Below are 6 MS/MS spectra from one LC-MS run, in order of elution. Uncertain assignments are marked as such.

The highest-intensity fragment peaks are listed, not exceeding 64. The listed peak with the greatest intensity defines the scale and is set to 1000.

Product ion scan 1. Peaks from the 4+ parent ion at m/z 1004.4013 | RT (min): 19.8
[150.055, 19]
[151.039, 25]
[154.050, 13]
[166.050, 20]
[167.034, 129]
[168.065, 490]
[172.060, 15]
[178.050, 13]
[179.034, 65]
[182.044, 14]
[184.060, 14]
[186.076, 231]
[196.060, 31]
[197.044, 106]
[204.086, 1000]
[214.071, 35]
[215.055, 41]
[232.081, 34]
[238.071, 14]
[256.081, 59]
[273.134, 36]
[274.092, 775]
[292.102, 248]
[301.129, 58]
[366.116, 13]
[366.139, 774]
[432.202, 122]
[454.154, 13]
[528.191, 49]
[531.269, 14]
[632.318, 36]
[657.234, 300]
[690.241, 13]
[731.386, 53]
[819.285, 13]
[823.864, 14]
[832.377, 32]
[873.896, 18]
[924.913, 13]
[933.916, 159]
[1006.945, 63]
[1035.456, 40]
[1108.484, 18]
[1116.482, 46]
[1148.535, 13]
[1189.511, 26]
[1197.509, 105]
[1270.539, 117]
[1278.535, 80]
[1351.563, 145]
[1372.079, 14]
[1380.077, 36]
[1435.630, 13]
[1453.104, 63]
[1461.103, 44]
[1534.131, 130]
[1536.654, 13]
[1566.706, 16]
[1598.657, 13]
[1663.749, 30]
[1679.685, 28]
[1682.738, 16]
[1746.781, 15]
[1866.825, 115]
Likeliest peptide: HYTN(HexNAc4Hex5Fuc1NeuAc2)SSQDVTVPC(cam)R - 0.90
PTMs: an N-glycan of composition HexNAc4Hex5Fuc1NeuAc2 on N4 and carbamidomethylation on C13
Calculated monoisotopic mass: 4013.5724 Da
Peaks accounted for: 432.20 -> y3; 531.27 -> y4; 632.32 -> y5; 731.39 -> y6; 1148.54 -> y10; 301.13 -> b2; 273.13 -> a2; 168.07 -> HexNAc-2H2O; 186.08 -> HexNAc-H2O; 204.09 -> HexNAc; 274.09 -> NeuAc-H2O; 292.10 -> NeuAc; 366.14 -> HexHexNAc; 528.19 -> Hex2HexNAc; 657.23 -> HexHexNAcNeuAc; 832.38 -> Y0++; 933.92 -> Y1++; 1006.95 -> Y1+Fuc++; 1035.46 -> Y2++; 1108.48 -> Y2+Fuc++; 1197.51 -> Y4++; 1278.54 -> Y5++; 1663.75 -> Y0; 1866.83 -> Y1

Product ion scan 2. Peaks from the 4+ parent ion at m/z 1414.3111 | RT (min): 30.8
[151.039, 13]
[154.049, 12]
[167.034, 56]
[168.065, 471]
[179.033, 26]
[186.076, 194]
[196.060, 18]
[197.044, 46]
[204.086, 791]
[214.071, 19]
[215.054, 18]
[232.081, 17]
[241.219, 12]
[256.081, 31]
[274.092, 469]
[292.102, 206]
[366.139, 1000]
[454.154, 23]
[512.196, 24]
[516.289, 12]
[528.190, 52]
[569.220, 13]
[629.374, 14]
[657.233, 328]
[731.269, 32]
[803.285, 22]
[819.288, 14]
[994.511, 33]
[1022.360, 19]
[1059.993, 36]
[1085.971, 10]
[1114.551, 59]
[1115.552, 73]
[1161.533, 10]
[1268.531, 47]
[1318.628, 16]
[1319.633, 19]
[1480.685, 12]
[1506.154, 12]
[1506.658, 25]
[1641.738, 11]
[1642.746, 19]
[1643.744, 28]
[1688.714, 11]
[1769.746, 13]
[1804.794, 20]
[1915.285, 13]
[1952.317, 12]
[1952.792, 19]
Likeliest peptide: no peptide assigned

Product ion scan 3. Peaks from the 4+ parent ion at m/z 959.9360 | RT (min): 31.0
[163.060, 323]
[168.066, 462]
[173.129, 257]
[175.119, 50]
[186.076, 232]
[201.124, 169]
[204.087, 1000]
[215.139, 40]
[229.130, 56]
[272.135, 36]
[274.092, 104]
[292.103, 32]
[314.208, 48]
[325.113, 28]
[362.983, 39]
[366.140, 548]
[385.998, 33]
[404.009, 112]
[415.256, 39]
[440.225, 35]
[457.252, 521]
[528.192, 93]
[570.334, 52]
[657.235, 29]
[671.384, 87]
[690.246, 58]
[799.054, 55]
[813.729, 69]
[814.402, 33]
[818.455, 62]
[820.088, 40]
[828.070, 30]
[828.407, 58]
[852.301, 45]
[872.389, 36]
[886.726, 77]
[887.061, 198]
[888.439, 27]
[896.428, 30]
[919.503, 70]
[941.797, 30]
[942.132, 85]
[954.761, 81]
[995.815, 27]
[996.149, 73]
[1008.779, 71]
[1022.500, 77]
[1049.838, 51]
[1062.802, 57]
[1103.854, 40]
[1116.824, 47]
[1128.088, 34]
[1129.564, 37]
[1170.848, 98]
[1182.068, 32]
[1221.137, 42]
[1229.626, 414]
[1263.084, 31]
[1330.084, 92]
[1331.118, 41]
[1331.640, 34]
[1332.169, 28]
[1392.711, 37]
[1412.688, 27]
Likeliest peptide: TVLTPATNHMGNVTFTIPANR with an N-glycan of about 1582 Da, composition not settled - 0.90
Peaks accounted for: 175.12 -> y1; 457.25 -> y4; 229.13 -> y4++; 570.33 -> y5; 671.38 -> y6; 818.46 -> y7; 919.50 -> y8; 201.12 -> b2; 314.21 -> b3; 415.26 -> b4; 272.14 -> y2-NH3; 440.23 -> y4-NH3; 828.41 -> y15-NH3++; 173.13 -> a2; 168.07 -> HexNAc-2H2O; 186.08 -> HexNAc-H2O; 204.09 -> HexNAc; 366.14 -> HexHexNAc; 528.19 -> Hex2HexNAc; 820.09 -> Y1+++; 941.80 -> Y3+++; 995.82 -> Y4+++; 1049.84 -> Y5+++; 1128.09 -> Y0++; 1229.63 -> Y1++; 215.14 -> internal LT; 942.13 -> Y3+++ isotope; 996.15 -> Y4+++ isotope

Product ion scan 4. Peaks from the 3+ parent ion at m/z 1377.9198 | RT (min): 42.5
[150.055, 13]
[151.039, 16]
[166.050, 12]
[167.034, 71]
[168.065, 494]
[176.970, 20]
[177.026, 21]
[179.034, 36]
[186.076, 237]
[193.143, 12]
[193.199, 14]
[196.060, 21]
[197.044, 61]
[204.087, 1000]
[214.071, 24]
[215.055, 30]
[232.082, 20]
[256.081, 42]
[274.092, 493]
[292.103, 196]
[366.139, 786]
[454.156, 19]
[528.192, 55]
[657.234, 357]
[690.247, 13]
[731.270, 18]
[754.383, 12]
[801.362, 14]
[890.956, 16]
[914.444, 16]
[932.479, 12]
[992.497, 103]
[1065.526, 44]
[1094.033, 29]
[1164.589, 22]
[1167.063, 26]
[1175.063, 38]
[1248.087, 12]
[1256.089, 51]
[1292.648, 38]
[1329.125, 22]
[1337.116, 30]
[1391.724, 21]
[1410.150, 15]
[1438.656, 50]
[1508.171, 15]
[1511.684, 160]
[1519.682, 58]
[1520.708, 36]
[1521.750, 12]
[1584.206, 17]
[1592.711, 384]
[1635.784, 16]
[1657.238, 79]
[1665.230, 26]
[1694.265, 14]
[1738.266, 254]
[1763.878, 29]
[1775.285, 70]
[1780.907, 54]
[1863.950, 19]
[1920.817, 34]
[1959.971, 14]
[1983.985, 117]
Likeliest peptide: DLQSLEDILHQVEN(HexNAc4Hex5Fuc1NeuAc2)K - 0.90
PTMs: an N-glycan of composition HexNAc4Hex5Fuc1NeuAc2 on N14
Calculated monoisotopic mass: 4130.7306 Da
Peaks accounted for: 754.38 -> y6; 801.36 -> b7; 914.44 -> b8; 1164.59 -> b10; 1292.65 -> b11; 1391.72 -> b12; 168.07 -> HexNAc-2H2O; 186.08 -> HexNAc-H2O; 204.09 -> HexNAc; 274.09 -> NeuAc-H2O; 292.10 -> NeuAc; 366.14 -> HexHexNAc; 528.19 -> Hex2HexNAc; 657.23 -> HexHexNAcNeuAc; 890.96 -> Y0++; 992.50 -> Y1++; 1065.53 -> Y1+Fuc++; 1094.03 -> Y2++; 1167.06 -> Y2+Fuc++; 1175.06 -> Y3++; 1256.09 -> Y4++; 1337.12 -> Y5++; 1780.91 -> Y0; 1983.99 -> Y1

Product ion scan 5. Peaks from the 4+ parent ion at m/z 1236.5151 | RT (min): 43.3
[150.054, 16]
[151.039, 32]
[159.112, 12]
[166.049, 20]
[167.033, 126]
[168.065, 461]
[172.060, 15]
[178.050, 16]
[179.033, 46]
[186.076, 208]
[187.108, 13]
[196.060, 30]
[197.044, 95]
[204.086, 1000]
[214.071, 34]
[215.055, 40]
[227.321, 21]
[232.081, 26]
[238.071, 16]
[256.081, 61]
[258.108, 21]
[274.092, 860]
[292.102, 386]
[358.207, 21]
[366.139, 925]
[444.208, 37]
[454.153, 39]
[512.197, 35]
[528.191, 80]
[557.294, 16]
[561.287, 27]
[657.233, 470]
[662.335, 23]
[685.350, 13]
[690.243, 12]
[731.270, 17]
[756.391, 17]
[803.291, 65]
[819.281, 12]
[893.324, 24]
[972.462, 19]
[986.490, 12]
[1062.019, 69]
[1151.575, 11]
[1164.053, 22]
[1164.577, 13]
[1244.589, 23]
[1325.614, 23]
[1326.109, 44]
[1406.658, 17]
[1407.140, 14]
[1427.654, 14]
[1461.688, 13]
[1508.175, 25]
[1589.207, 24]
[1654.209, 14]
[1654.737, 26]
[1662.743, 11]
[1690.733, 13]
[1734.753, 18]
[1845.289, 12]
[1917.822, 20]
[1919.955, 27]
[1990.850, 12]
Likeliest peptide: SVQEIQATFFYFTPNK with an N-glycan of about 3023 Da, composition not settled - 0.90
Peaks accounted for: 358.21 -> y3; 1164.58 -> y9; 187.11 -> b2; 444.21 -> b4; 557.29 -> b5; 685.35 -> b6; 756.39 -> b7; 1151.58 -> b10; 1461.69 -> b12; 986.49 -> b9-H2O; 159.11 -> a2; 168.07 -> HexNAc-2H2O; 186.08 -> HexNAc-H2O; 204.09 -> HexNAc; 274.09 -> NeuAc-H2O; 292.10 -> NeuAc; 366.14 -> HexHexNAc; 528.19 -> Hex2HexNAc; 657.23 -> HexHexNAcNeuAc; 1062.02 -> Y1++; 1244.59 -> Y3++; 1325.61 -> Y4++; 1406.66 -> Y5++; 1919.96 -> Y0; 258.11 -> internal QE; 1326.11 -> Y4++ isotope

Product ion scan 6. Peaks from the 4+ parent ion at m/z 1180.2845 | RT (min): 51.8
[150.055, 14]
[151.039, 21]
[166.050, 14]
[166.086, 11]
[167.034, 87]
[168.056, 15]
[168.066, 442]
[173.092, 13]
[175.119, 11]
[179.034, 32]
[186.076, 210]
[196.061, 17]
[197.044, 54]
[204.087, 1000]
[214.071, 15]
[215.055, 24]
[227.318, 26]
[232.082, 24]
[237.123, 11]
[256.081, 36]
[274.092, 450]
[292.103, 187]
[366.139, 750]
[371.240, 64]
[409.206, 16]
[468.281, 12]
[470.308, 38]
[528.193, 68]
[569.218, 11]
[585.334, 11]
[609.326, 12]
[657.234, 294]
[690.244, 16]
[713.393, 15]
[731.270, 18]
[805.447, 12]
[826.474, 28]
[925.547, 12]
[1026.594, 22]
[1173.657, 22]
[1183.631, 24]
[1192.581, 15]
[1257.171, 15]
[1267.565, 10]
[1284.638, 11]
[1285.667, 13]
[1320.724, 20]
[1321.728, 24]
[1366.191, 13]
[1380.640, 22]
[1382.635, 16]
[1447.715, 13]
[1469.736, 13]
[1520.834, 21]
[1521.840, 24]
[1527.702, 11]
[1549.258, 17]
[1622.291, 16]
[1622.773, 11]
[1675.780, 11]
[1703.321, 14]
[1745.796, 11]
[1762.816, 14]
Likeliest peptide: VSNQTLSLFFTVLQDVPVR with an N-glycan of about 2555 Da, composition not settled - 0.90
Peaks accounted for: 175.12 -> y1; 371.24 -> y3; 470.31 -> y4; 585.33 -> y5; 713.39 -> y6; 826.47 -> y7; 925.55 -> y8; 1026.59 -> y9; 1173.66 -> y10; 1320.72 -> y11; 1520.83 -> y13; 168.07 -> HexNAc-2H2O; 186.08 -> HexNAc-H2O; 204.09 -> HexNAc; 274.09 -> NeuAc-H2O; 292.10 -> NeuAc; 366.14 -> HexHexNAc; 528.19 -> Hex2HexNAc; 657.23 -> HexHexNAcNeuAc; 1183.63 -> Y1++; 1366.19 -> Y3++; 1321.73 -> y11 isotope; 1521.84 -> y13 isotope

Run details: Tissue samples come in paired C and N pieces from nine donors (G2–G10), possibly cancer and adjacent normal tissue. Plasma and RB samples were processed in triplicate with additional pretreatment variants (SMSC, RPR). Sample details: material: plasma. The protein sample was treated with trypsin for digestion. Peptide fragmentation: HCD.